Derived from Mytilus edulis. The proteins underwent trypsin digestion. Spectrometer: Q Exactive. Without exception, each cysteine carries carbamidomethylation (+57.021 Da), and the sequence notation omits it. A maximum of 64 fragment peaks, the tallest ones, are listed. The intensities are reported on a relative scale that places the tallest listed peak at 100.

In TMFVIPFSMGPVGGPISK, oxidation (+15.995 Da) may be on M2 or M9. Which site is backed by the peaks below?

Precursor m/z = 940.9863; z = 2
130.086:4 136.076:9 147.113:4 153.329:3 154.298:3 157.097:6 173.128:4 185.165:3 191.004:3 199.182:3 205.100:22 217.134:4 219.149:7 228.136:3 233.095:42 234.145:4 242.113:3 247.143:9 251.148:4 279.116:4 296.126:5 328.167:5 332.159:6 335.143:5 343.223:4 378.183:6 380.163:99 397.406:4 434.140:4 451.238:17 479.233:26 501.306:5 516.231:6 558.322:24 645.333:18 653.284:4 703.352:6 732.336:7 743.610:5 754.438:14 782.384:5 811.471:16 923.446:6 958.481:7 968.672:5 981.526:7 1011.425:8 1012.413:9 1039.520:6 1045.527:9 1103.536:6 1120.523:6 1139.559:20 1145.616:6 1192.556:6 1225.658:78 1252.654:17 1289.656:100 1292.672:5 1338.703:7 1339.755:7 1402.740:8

ion(s): b2 at 233.095, b3 at 380.163 and y13 at 1289.656 | fits: M9 | does not fit: M2. Result: site M9, TMFVIPFSM[Oxidation]GPVGGPISK.

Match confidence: 0.99
Marked peaks:
147.113: y1
234.145: y2
501.306: y5
558.322: y6
754.438: y8
811.471: y9
1045.527: y11
1289.656: y13
645.333: y13++
1402.740: y14
233.095: b2
380.163: b3
479.233: b4
130.086: y1-NH3
1225.658: y13-CH4SO
205.100: a2
451.238: a4
157.097: int. VG
219.149: int. FV-CO
247.143: int. FV
279.116: int. MF
332.159: int. PFS
378.183: int. MFV